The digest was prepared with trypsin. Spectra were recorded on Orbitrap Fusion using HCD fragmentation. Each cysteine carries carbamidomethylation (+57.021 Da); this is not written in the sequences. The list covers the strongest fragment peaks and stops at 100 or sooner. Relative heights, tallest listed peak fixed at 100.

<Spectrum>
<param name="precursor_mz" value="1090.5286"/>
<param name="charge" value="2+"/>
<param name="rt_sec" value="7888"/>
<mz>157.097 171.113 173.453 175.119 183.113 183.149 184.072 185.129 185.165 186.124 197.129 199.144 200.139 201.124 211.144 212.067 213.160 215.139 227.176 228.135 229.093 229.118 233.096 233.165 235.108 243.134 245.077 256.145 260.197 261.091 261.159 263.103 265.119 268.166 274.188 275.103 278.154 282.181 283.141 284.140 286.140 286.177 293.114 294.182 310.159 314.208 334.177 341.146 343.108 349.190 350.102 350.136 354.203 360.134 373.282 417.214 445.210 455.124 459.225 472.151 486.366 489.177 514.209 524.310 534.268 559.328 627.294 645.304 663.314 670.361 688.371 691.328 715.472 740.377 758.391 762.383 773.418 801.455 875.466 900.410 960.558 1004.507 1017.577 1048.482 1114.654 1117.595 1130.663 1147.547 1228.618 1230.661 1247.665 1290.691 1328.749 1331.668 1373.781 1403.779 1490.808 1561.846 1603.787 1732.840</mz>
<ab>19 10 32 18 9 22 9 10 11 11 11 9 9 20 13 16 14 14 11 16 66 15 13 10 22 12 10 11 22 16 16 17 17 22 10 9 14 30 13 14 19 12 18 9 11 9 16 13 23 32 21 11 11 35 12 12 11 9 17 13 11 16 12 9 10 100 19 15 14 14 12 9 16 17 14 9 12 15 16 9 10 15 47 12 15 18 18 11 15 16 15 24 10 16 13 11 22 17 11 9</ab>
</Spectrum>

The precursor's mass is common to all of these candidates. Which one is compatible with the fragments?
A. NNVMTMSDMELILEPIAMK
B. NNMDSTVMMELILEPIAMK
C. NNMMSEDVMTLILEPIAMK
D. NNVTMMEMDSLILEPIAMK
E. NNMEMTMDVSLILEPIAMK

NNMEMTMDVSLILEPIAMK, labeled E.

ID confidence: 0.99
Fragment matches:
| m/z | ion |
|---|---|
| 212.07 | b(2)-NH3 |
| 229.09 | b(2) |
| 278.15 | y(2) |
| 282.18 | int PIA |
| 314.21 | int SLI |
| 343.11 | b(3)-NH3 |
| 349.19 | y(3) |
| 360.13 | b(3) |
| 472.15 | b(4)-NH3 |
| 489.18 | b(4) |
| 559.33 | y(5) |
| 670.36 | y(6)-H2O |
| 688.37 | y(6) |
| 801.46 | y(7) |
| 1114.65 | y(10) |
| 1328.75 | y(12) |
Probable co-eluting peptide: SDM(ox)VEDEELLELVEMEVR (2+, m/z 1091.00): y(1) 175.12, y(2) 274.19, b(3) 350.10, y(4) 534.27, y(5) 663.31, y(6) 762.38, y(7) 875.47, y(8) 1004.51, y(9) 1117.60, y(13) 1603.79, y(14) 1732.84